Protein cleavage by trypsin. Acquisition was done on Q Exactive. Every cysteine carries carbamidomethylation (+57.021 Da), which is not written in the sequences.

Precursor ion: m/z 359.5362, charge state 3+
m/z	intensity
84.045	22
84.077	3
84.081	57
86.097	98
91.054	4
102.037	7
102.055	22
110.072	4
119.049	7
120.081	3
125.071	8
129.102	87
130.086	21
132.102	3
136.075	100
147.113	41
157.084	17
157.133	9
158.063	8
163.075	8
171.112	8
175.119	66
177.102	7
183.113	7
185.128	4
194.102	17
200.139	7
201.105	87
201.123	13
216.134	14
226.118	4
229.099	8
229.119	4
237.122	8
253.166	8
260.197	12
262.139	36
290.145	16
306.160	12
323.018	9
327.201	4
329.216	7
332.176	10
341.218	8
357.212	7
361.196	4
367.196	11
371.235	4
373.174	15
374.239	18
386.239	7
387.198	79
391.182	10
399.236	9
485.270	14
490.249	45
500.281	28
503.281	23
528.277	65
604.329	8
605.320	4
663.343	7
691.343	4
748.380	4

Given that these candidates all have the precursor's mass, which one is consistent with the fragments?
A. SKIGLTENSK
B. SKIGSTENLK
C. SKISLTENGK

B; SKIGSTENLK. Totals of matched b and y ions: 5 for A, 9 for B and 4 for C.

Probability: 0.99
Fragment assignments:
mz,ion
147.113,y1
260.197,y2
374.239,y3
503.281,y4
604.329,y5
748.380,y7
216.134,b2
329.216,b3
386.239,b4
129.102,y1-H2O
130.086,y1-NH3
357.212,y3-NH3
485.270,y4-H2O
84.045,immonium E-H2O
84.081,immonium K-NH3
86.097,immonium L/I
102.055,immonium E